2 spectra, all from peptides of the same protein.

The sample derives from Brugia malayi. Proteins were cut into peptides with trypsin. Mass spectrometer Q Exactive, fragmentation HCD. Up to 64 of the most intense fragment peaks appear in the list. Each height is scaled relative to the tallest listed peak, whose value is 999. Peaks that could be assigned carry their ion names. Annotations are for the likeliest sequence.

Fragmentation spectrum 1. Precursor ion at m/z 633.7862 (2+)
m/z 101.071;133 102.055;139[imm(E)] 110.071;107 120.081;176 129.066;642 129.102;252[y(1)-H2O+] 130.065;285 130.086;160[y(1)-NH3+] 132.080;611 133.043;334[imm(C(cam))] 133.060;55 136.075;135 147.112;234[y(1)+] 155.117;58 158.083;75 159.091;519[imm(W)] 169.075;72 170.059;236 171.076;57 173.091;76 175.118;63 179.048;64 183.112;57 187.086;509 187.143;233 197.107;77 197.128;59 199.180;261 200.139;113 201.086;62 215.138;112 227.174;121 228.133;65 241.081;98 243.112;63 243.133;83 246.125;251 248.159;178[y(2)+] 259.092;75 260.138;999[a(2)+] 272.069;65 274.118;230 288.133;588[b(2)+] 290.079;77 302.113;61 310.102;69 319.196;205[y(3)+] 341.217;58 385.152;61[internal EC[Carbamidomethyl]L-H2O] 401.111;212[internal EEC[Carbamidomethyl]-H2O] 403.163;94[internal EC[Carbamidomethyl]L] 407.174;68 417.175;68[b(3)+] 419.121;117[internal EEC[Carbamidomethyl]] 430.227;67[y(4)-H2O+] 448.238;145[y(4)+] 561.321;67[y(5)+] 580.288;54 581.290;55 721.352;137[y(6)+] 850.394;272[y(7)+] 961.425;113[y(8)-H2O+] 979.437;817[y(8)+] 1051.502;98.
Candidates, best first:
- TWEEC[Carbamidomethyl]LEATK: 99%

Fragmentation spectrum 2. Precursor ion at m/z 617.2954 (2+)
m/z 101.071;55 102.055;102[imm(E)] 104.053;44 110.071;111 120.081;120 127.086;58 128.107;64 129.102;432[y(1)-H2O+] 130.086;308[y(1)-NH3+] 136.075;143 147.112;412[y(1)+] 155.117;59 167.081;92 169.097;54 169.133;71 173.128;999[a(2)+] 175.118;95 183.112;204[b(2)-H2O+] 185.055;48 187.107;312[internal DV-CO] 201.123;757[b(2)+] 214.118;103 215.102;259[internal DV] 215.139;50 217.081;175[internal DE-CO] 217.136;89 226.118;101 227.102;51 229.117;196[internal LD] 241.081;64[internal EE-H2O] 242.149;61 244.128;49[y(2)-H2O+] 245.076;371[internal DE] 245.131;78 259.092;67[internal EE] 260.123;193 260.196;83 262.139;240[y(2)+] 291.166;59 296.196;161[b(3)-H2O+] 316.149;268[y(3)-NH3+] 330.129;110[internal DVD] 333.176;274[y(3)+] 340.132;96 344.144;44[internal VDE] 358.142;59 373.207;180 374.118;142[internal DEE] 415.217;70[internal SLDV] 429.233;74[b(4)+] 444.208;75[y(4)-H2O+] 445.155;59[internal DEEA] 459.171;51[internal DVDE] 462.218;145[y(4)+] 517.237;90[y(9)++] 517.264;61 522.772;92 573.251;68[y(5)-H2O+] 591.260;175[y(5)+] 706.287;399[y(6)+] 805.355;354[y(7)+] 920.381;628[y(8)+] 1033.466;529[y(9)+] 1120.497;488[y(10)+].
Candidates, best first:
- ISLDVDEEADK: 99%

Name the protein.
ribonuclease H (Bm4580, A0A0H5RZT3).

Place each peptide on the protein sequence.
ISLDVDEEADK (57-67), TWEECLEATK (173-182).

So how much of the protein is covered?
Sequence coverage: 21/234 residues, 9%.